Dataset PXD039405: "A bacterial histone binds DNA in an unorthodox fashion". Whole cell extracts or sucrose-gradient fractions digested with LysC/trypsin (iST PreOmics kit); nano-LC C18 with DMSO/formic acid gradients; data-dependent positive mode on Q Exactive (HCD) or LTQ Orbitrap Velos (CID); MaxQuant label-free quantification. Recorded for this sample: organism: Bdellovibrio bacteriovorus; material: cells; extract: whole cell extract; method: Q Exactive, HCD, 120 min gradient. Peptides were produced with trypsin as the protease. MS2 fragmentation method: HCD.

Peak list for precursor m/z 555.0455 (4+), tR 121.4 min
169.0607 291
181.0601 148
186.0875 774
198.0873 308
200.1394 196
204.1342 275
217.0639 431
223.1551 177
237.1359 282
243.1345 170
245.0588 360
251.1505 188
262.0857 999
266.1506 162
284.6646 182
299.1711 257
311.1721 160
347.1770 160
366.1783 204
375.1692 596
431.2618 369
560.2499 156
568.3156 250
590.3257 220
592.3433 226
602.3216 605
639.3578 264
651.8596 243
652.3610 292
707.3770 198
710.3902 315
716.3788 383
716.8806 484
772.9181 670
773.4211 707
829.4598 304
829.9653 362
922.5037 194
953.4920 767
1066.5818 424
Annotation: 204.13 y2 +GK | 431.26 y4 +NL | 568.32 y5 +H | 284.66 y5++ | 639.36 y6 +A | 710.39 y7 +A | 953.49 y9 +GW | 1066.58 y10 +L | 602.32 y11++ +H | 651.86 y12++ +V | 716.38 y13++ +E | 772.92 y14++ +L | 829.46 y15++ +I | 262.09 b2 +M(+15.99)N | 375.17 b3 +I | 560.25 b5 +GQ | 707.38 y13-H2O++ | 198.09 b2-CH4SO | 245.06 b2-NH3 | 311.17 b3-CH4SO | 347.18 a3 | 186.09 GQ internal | 223.16 HL-CO internal | 237.14 VH internal | 243.13 LE internal | 251.15 HL internal | 299.17 IGQ internal | 366.18 EVH internal | 652.36 y12++ isotope | 716.88 y13++ isotope | 773.42 y14++ isotope | 829.97 y15++ isotope
Candidate peptides: {"M(+15.99)NIGQILEVHLGWAAHNLGK": "high"}
Mods: oxidation on M1
Mass error: +0.2 ppm
Explained intensity: 86%
Cleavages seen: 14 of 19
Protein: DNA-directed RNA polymerase subunit beta (rpoB, Q6MJ09)
Order not shown by the fragments: M1-N2, G4-Q5, G12-W13, N17-L18, G19-K20